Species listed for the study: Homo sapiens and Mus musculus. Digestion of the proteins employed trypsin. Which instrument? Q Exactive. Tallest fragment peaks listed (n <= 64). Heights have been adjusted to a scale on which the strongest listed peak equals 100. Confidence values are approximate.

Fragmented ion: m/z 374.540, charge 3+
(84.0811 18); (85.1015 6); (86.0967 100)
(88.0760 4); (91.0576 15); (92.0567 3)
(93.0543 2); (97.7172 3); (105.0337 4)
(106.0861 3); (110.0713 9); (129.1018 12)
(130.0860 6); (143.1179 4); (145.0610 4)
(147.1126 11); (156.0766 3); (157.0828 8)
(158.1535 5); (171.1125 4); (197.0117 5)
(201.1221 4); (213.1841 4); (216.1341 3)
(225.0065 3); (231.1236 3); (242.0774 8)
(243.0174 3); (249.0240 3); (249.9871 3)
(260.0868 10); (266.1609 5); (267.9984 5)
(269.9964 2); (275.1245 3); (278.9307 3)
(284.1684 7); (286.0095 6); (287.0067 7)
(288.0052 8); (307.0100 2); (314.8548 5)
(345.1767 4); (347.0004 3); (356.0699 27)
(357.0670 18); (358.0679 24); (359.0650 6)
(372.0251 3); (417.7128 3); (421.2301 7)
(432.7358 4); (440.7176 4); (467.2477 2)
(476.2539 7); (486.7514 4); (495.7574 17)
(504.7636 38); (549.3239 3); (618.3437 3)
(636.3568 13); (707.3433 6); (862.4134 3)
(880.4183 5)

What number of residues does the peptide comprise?
10 residues long.

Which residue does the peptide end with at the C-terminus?
That is lysine (K).

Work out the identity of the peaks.
Imm-K-17 (84.0811), Imm-L/I (86.0967), Imm-H (110.0713), y1-18 (129.1018), y1-17 (130.0860), a2 (143.1179), int GS (145.0610), y1 (147.1126), b2 (171.1125), int IS (201.1221), int SK (216.1341), int GSD-18 (242.0774), int GSD (260.0868), y2-18 (266.1609), int HH (275.1245), y2 (284.1684), y3 (421.2301), y7^2 (432.7358), y8-18^2 (467.2477), y8^2 (476.2539), y9-18^2 (495.7574), y9^2 (504.7636), y4 (549.3239), y5-18 (618.3437), y5 (636.3568)

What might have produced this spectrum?
LGSDISKHHK [0.99]